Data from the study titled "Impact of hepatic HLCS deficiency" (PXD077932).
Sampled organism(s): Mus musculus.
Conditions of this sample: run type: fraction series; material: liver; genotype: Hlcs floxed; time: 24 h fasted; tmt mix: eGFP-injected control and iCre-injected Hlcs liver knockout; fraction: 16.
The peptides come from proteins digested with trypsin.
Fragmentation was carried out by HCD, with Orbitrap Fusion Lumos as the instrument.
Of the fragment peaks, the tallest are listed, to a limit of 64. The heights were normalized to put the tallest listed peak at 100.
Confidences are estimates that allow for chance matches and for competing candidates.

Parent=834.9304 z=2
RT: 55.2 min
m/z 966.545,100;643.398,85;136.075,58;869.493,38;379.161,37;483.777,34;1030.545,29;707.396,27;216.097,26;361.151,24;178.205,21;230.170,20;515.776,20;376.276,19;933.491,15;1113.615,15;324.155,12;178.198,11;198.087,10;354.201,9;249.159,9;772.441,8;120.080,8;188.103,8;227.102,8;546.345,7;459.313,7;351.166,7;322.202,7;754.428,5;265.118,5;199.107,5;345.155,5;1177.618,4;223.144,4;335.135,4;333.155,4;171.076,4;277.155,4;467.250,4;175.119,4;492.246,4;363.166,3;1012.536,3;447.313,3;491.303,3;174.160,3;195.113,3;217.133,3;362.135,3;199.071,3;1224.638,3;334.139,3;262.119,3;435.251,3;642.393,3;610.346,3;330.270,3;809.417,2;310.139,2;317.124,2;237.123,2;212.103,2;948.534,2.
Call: NTYIFPPEPSM(+15.99)K(+229.16)
Est. probability: 99%
Chemical formula: C74[13C]4H118N15[15N]O22S; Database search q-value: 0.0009; Order taken from the database: N1-T2, P7-E8, S10-M11
Peak labels: 966.545 y7-CH4SO, 643.398 y4-CH4SO, 136.075 Imm-Y, 869.493 y6-CH4SO, 379.161 b3, 483.777 y7-CH4SO^2, 1030.545 y7, 707.396 y4, 216.097 b2, 361.151 b3-H2O, 230.170 cleaved tag, 515.776 y7^2, 376.276 y1, 933.491 y6, 1113.615 y8-CH4SO, 324.155 int PPE, 198.087 b2-H2O, 772.441 y5-CH4SO, 120.080 Imm-F, 188.103 a2, 546.345 y3-CH4SO, 459.313 y2-CH4SO, 351.166 a3, 1177.618 y8, 467.250 y6^2, 492.246 b4, 1012.536 y7-H2O, 362.135 b3-NH3, 199.071 b2-NH3, 435.251 y6-CH4SO^2, 610.346 y3